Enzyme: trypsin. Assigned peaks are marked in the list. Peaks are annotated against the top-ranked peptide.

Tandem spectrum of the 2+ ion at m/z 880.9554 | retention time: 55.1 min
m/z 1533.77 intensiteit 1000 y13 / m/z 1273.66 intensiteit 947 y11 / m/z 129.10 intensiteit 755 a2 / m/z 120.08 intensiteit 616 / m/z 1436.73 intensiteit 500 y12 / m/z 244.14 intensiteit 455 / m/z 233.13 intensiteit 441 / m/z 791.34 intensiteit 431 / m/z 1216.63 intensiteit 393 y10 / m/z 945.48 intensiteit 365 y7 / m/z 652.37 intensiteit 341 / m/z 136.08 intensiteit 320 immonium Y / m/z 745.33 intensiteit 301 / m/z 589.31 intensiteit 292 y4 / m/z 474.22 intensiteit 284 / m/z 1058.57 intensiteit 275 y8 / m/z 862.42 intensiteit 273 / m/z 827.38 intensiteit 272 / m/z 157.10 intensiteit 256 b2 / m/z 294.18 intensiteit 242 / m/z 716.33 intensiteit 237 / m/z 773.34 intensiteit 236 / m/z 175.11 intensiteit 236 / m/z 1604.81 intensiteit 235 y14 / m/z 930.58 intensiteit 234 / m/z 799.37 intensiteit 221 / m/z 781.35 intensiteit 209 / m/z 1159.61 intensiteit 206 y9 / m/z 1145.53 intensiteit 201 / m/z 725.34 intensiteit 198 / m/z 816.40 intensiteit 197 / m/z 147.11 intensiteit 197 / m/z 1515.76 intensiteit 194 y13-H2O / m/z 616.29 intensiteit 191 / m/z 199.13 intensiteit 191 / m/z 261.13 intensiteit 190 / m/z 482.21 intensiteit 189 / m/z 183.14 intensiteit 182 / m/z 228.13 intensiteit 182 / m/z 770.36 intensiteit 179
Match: GVAPYGGTLNEIWLDR
Assignment confidence: likely, 70%
Not ruled out: GVAPYGGTLNELWLDR (unlikely, 30%)
The sequence fits with Ile and with Leu.
Neutral mass: 1759.896 Da